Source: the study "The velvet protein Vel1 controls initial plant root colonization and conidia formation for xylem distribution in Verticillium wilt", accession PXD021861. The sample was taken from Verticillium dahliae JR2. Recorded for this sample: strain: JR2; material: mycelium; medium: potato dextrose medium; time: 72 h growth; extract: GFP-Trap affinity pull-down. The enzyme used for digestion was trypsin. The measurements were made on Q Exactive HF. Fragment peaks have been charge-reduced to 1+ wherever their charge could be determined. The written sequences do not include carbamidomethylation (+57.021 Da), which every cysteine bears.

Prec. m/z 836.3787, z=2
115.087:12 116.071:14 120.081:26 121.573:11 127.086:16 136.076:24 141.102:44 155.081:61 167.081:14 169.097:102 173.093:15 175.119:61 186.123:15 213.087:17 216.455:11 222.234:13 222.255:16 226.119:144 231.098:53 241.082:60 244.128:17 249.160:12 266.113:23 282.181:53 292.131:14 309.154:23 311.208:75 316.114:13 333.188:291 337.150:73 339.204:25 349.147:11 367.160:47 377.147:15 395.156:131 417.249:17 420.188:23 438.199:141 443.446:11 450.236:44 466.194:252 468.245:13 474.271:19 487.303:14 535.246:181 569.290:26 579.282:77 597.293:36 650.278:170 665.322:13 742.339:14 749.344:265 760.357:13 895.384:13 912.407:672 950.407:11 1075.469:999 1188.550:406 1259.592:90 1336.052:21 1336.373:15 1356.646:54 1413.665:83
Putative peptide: EEGPALYYVDSDGTR 0.99
Modified residues: none; Formula: C72H106N18O28; Precursor error: +0.3 ppm; Cleavages seen: 11 of 14; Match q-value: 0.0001
Assignments:
mz,ion
1075.47,y9
912.41,y8
1188.55,y10
333.19,y3
749.34,y7
466.19,b5-H2O
535.25,y5
650.28,y6
226.12,GPA internal
395.16,b4-H2O
169.10,PA internal
1259.59,y11
1413.67,y13
579.28,b6-H2O
175.12,y1
155.08,GP internal
241.08,b2-H2O
1356.65,y12
282.18,PAL internal
231.10,a2
141.10,PA-CO internal
597.29,b6
569.29,a6
339.20,GPAL internal
136.08,immonium Y
127.09,GP-CO internal
742.34,b7-H2O
316.11,b3
760.36,b7
895.38,y8-NH3